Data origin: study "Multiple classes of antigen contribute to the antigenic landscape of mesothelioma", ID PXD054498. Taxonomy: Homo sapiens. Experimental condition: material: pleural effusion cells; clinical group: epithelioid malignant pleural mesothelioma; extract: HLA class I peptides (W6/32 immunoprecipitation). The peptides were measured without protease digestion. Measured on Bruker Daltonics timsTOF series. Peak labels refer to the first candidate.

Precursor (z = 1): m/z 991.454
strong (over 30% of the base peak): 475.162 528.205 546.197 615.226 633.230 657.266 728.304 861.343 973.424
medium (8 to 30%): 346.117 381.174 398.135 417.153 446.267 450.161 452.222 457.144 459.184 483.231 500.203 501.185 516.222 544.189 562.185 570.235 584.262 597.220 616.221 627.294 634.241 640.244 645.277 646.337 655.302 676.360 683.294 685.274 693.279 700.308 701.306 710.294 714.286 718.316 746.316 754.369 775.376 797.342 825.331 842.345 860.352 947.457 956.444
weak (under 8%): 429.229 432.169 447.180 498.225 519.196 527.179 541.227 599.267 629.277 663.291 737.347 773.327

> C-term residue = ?
L/I, that is, leucine or isoleucine.

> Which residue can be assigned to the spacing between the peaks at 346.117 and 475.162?
The two peaks differ by 129.045; this matches glutamate (E), residue mass 129.043.

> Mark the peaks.
346.117 = b3+ | 417.153 = internal EEAS | 429.229 = y4-NH3+ | 457.144 = b4-H2O+ | 475.162 = b4+ | 546.197 = b5+ | 615.226 = b6-H2O+ | 616.221 = b6-H2O+ M+1 | 633.230 = b6+ | 634.241 = b6+ M+1 | 646.337 = y6+ | 718.316 = a7+ | 728.304 = b7-H2O+ | 746.316 = b7+ | 775.376 = y7+ | 842.345 = b8-H2O+ | 860.352 = b8+ | 973.424 = p-H2O+

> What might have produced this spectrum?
{"SEEEASINL": "99%"}

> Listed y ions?
y6 and y7.